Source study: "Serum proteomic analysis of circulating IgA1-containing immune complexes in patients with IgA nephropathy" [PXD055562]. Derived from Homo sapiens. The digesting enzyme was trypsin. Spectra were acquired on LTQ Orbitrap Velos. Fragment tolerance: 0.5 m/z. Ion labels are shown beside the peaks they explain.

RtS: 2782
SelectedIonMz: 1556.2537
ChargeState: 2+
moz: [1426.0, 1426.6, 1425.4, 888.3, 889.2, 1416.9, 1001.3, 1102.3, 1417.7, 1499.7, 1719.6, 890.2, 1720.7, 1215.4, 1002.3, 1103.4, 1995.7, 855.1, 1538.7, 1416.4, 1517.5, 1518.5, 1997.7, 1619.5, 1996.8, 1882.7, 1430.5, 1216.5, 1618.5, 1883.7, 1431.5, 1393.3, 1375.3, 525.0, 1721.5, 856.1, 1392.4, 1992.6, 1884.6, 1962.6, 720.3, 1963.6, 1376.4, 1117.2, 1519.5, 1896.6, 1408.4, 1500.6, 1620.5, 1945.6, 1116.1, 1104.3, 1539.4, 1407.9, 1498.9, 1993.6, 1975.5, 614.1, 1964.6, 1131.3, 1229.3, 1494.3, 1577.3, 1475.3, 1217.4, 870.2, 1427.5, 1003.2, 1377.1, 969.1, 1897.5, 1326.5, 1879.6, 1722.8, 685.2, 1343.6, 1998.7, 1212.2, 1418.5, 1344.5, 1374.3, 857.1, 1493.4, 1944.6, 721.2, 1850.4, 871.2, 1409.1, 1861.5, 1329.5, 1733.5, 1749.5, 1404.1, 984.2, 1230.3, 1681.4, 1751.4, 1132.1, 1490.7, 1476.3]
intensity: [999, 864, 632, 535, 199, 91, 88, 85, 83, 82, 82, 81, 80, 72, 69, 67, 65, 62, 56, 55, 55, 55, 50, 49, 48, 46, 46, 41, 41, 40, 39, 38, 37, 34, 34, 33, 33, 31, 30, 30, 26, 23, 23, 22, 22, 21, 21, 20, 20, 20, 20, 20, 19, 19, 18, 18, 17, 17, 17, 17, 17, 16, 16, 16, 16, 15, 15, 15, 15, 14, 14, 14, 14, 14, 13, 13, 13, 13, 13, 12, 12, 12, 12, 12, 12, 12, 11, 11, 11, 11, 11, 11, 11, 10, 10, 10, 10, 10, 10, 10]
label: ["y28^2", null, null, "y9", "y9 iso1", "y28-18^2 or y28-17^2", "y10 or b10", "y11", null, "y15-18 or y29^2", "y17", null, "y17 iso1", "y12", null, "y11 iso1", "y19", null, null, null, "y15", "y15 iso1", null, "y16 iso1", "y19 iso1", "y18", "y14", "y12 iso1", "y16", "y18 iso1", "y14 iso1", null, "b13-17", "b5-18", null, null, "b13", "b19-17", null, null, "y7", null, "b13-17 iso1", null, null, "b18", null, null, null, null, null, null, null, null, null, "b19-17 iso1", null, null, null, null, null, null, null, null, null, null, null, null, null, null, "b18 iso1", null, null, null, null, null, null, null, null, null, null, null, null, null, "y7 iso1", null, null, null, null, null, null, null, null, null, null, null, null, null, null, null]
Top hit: NFPPSQDASGDLYTTSSQLTLPATQCLAGK, 99%
Modified residues: none | Theoretical neutral mass: 3110.4866 Da | Precursor error: +2.0 ppm | Intensity explained: 52% | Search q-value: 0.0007 | From protein: Immunoglobulin heavy constant alpha 1 (IGHA1, P01876) | Species: Homo sapiens | Neutral mass: 3110.493 Da